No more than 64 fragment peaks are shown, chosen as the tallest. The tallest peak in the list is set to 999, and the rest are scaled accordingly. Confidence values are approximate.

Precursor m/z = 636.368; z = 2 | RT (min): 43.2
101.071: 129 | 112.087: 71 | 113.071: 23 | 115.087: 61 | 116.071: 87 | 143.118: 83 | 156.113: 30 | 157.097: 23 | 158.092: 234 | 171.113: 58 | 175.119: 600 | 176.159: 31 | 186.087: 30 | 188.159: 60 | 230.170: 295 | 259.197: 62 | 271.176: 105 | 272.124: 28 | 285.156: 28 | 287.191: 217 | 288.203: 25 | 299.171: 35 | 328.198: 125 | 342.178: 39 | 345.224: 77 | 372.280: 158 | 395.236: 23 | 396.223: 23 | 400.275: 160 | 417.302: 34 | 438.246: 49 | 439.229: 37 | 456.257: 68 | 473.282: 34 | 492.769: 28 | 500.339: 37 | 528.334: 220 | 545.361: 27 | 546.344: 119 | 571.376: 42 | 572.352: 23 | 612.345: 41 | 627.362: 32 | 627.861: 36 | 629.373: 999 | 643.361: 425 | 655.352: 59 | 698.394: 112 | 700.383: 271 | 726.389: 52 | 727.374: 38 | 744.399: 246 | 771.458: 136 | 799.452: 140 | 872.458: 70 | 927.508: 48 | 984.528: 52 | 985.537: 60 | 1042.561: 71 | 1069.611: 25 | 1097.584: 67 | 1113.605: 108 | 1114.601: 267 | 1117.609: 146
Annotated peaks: 101.07 (imm. Q); 112.09 (imm. R-NH3); 143.12 (GL-CO internal); 157.10 (GV internal); 158.09 (y1-NH3); 171.11 (GL internal); 175.12 (y1); 186.09 (QG internal); 230.17 (cleaved tag); 259.20 (a1); 271.18 (y2-NH3); 272.12 (N(deam)GV internal); 285.16 (GVQ internal); 287.19 (b1); 288.20 (y2); 299.17 (QGL internal); 328.20 (y3-NH3); 342.18 (GVQG internal); 345.22 (y3); 372.28 (a2); 400.28 (b2); 456.26 (y4-NH3); 473.28 (y4); 500.34 (a3); 528.33 (b3); 572.35 (y5); 612.35 (y6-NH3); 627.36 (p-H2O^2); 627.86 (p-H2O^2+i); 629.37 (y6); 643.36 (b4); 700.38 (b5); 727.37 (y7-NH3); 744.40 (y7); 771.46 (a6); 799.45 (b6); 872.46 (y8); 927.51 (b7); 984.53 (b8); 985.54 (y9)
Top hit: (tmt)-GLQN(deam)GVQGLR, 99%
Chemical formula: C51[13C]4H95N16[15N]O17
Calculated monoisotopic mass: 1270.7196 Da
Bonds covered: 9 of 9

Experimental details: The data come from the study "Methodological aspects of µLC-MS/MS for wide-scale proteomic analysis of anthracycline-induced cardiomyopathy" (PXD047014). The sample was prepared from Oryctolagus cuniculus. Recorded for this sample: strain: New Zealand White; material: left ventricular myocardium; tmt channels: daunorubicin-treated and saline control, 3 animals each. The peptides result from digestion with trypsin. These are HCD spectra acquired on Q Exactive.